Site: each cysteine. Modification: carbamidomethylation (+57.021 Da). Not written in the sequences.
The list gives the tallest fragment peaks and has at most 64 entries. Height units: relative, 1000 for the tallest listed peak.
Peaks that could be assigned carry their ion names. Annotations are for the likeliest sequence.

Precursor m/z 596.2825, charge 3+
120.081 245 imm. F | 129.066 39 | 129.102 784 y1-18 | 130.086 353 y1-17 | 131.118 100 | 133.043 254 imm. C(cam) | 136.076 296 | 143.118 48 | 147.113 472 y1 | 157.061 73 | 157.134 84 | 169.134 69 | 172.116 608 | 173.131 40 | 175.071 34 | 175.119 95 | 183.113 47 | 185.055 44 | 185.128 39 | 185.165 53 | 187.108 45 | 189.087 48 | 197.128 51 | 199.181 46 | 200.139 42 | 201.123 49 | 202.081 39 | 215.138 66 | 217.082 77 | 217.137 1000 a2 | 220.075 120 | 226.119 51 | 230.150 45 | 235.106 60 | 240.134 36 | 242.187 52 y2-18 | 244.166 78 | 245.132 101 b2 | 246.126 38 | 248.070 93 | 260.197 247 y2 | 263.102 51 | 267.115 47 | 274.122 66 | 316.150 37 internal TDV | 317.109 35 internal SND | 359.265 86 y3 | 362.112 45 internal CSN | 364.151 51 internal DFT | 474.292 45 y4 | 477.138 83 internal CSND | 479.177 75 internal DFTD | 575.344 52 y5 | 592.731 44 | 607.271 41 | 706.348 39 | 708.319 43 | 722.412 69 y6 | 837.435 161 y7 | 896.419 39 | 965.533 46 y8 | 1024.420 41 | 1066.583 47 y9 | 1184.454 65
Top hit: MLCSNDTKDFTDVLK (confidence 0.99)
Modifications: only the fixed ones | Calculated mass: 1785.8277 Da | Mass error: -1.1 ppm | Share of listed intensity explained: 58% | Bonds covered: 10 of 14 | Protein's organism: Treponema denticola | Neutral mass: 1785.826 Da

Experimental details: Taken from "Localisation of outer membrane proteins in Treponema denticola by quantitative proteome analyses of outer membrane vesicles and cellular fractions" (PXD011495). Sample species: Treponema denticola ATCC 35405. Recorded for this sample: strain: ATCC 35405. Enzyme: trypsin. Tandem mass spectra were obtained on Q Exactive.